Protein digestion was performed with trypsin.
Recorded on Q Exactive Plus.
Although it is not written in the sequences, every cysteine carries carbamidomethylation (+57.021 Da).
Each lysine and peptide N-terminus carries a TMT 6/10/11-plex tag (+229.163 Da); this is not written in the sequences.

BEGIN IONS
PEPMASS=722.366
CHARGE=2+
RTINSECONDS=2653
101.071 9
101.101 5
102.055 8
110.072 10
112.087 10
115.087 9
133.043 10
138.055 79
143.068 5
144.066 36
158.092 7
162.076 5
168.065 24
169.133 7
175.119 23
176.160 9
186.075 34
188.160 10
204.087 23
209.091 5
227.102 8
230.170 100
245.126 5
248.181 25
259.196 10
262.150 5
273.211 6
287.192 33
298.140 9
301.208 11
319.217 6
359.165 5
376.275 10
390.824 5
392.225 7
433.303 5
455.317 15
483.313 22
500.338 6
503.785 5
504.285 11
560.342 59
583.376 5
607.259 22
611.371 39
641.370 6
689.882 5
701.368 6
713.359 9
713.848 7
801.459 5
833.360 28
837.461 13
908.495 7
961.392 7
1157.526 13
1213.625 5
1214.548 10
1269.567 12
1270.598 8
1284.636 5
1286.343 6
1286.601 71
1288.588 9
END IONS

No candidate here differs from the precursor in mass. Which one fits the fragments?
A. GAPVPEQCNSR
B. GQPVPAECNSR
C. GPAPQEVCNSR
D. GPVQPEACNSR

GPVQPEACNSR (D).

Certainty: near certain, 99%
What each peak is:
101.071,Imm-Q
102.055,Imm-E
112.087,Imm-R-NH3
133.043,Imm-C(cam)
158.092,y1-NH3
175.119,y1
230.170,intact tag
245.126,y2-NH3
259.196,a1
262.150,y2
287.192,b1
298.140,internal-PEA
359.165,y3-NH3
455.317,a3
483.313,b3
583.376,a4
607.259,y5
611.371,b4
713.359,precursor-H2O++
713.848,precursor-NH3++
833.360,y7
837.461,b6
908.495,b7
1157.526,y10